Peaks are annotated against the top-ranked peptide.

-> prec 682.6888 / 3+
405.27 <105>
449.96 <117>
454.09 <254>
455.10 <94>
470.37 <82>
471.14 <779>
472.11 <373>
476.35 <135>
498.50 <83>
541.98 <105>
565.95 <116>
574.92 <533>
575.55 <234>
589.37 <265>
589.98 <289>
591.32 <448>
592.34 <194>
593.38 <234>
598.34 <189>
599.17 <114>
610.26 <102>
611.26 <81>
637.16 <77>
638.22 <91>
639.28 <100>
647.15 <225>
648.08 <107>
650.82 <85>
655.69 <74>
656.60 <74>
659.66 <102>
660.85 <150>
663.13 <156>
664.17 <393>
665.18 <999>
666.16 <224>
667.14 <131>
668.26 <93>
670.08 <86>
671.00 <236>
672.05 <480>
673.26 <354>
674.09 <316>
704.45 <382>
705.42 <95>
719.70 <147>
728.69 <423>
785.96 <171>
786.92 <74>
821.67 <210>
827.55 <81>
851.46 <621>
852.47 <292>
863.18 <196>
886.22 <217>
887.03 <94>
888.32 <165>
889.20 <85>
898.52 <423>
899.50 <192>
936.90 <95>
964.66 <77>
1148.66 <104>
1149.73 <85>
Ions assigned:
ion	m/z
y3	405.27
y4	476.35
y5	591.32
y6	704.45
y7	851.46
y8	964.66
y10	1148.66
y10++	574.92
y11++	610.26
b4	470.37
b7	827.55
b8	898.52
b8++	449.96
b9++	498.50
b10++	541.98
b11++	598.34
b12++	672.05
b13++	728.69
b14++	785.96
b15++	821.67
b16++	886.22
b17++	936.90
y5 iso1	592.34
y6 iso1	705.42
y7 iso1	852.47
b8 iso1	899.50
y10 iso1	1149.73
Candidate sequences:
1) NQKVVEEAPSIFLDAETR - high
Monoisotopic mass: 2045.0429 Da
Mass error: +0.8 ppm
Explained intensity: 44%
Cleavages seen: 12 of 17
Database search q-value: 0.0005
Order not fixed by the main ion series: N1-V4, V5-E7

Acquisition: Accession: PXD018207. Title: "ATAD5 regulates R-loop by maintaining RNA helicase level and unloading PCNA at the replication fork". The sample was obtained from Homo sapiens. Recorded for this sample: strain: HEK293T; material: nuclear extract; extract: Strep-Tactin pull-down. Peptides were produced with trypsin as the protease. Spectra were acquired by CID fragmentation; the instrument was Orbitrap Fusion Lumos. Fragments were measured at unit resolution, so match them within 0.5 m/z.